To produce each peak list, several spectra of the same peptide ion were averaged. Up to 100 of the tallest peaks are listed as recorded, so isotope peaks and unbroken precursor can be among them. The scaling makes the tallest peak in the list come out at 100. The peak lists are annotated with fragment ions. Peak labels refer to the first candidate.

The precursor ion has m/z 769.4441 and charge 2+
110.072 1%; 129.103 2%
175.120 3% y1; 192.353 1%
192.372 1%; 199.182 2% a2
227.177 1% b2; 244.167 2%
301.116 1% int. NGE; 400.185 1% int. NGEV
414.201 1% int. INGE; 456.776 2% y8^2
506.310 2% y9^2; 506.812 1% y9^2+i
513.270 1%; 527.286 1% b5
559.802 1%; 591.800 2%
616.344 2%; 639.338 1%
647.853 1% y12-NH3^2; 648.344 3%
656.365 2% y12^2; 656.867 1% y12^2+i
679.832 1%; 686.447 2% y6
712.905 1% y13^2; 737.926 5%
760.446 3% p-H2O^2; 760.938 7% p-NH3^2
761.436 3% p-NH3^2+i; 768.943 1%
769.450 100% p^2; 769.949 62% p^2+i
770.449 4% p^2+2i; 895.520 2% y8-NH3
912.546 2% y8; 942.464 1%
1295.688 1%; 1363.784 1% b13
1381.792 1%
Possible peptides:
  IINGEVPEGLKGRR - high, 90%
Formula: C66H116N22O20; Explained intensity: 89%; Source protein: Chaperone protein ClpB (clpB, P63284); Taxon: Escherichia coli; Residues whose order the peaks leave open: N3-E5, P7-E8, G9-R13

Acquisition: Organism: Escherichia coli. Fragmentation technique: HCD.